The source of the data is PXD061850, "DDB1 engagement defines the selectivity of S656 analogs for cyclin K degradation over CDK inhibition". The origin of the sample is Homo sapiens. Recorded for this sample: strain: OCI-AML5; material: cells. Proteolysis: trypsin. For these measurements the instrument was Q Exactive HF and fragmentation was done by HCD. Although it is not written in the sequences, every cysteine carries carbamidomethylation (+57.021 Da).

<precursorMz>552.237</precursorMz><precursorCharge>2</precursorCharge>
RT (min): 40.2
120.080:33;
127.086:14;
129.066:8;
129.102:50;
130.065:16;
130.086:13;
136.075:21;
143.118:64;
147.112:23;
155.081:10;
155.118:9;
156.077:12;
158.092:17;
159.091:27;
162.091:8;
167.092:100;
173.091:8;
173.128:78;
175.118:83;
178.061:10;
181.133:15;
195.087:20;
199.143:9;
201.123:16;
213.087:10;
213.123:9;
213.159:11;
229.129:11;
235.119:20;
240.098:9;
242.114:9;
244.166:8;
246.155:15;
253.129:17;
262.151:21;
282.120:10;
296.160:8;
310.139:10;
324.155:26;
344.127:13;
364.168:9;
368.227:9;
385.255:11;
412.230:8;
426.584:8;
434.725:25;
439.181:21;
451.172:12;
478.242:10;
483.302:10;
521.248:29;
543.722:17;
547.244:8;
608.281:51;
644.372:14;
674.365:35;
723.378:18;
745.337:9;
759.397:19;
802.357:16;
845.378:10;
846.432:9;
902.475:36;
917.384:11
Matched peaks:
  175.118 y1
  246.155 y2
  521.248 y5
  608.281 y6
  745.337 y7
  802.357 y8
  917.384 y9
  158.092 y1-NH3
  229.129 y2-NH3
  364.168 y7-H2O 2+
  543.722 parent-NH3 2+
  282.120 int. GHS
  159.091 imm W
Interpretation: WDGHSGSMAR
Est. probability: 0.99
PTMs: none
Monoisotopic mass: 1102.4614 Da
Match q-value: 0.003
Taxon: Homo sapiens
Observed mass: 1102.459 Da
Order not shown by the fragments: G6-M8